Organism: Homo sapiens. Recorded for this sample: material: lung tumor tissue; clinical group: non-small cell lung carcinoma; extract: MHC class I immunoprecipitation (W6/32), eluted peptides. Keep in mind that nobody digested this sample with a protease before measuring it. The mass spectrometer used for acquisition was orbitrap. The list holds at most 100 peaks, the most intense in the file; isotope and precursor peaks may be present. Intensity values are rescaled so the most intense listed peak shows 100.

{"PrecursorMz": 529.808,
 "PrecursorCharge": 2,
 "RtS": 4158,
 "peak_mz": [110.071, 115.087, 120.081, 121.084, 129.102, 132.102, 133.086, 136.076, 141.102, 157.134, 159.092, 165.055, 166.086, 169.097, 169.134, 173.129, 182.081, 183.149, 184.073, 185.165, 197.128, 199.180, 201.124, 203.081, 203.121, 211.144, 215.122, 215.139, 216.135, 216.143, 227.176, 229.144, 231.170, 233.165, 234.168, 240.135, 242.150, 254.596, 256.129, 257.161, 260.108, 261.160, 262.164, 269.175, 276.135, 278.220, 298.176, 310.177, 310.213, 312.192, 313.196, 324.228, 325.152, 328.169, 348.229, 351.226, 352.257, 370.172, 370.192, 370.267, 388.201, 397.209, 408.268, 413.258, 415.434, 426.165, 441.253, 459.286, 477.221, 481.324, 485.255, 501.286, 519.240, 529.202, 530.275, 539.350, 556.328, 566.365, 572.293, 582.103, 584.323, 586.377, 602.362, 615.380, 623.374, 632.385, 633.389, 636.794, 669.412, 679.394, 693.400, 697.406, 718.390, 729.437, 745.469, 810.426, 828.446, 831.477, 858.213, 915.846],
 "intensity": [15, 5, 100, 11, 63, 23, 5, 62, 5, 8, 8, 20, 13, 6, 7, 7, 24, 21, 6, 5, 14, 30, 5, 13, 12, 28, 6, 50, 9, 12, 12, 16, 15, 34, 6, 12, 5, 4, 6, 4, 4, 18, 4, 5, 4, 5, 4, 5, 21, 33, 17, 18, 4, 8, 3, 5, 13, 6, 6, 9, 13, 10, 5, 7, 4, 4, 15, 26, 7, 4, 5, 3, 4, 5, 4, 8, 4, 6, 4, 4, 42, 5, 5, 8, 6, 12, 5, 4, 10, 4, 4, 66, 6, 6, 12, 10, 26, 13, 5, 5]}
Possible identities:
- KQMPVIMVI: 0.99
Modified residues: none; Chemical formula: C48H87N11O11S2; Calculated mass: 1057.6028 Da; Share of listed intensity explained: 18%; Cleavages seen: 7 of 8; Measured neutral mass: 1057.601 Da; Stretches of unproven order: K1-Q2
Fragment annotation: y1+ = 132.10; y2+ = 231.17; b2-NH3+ = 240.14; b2+ = 257.16; b3-H2O+ = 370.19; b3+ = 388.20; b4+ = 485.26; a5+ = 556.33; b5+ = 584.32; a6+ = 669.41; b6-H2O+ = 679.39; b6+ = 697.41; b7+ = 828.45